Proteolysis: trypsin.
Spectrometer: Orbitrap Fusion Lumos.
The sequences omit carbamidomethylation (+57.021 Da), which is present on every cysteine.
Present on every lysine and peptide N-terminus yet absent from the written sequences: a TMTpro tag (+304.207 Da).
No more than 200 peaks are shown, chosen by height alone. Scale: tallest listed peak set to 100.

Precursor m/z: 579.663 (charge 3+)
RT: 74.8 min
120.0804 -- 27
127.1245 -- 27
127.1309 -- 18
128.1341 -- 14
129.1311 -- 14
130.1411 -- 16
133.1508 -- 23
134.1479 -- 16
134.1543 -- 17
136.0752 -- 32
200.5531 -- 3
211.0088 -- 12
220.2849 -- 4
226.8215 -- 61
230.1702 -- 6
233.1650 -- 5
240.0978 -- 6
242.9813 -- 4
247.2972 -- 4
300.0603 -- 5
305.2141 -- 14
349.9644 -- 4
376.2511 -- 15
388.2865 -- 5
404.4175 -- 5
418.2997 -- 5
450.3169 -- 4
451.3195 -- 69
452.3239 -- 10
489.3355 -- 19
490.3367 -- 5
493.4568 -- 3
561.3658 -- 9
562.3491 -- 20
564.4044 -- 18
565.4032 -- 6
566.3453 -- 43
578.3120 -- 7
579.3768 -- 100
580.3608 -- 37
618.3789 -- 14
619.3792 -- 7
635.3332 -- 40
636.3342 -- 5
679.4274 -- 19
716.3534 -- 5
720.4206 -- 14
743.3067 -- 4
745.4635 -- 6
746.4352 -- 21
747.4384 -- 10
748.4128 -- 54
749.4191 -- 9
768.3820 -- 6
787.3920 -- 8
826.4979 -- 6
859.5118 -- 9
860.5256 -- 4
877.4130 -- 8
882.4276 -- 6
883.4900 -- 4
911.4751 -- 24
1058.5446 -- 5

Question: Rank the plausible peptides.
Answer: {"SGEGLYFIDK": "firm, 99%"}

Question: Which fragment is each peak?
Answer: 120.0804 = imm. F, 127.1245 = reporter, 127.1309 = reporter, 128.1341 = reporter, 129.1311 = reporter, 130.1411 = reporter, 133.1508 = reporter, 134.1479 = reporter, 134.1543 = reporter, 136.0752 = imm. Y, 305.2141 = tag ion, 451.3195 = y1, 452.3239 = y1 iso1, 566.3453 = y2, 635.3332 = b4, 636.3342 = b4 iso1, 679.4274 = y3, 720.4206 = a5, 748.4128 = b5, 749.4191 = b5 iso1, 826.4979 = y4, 911.4751 = b6, 1058.5446 = b7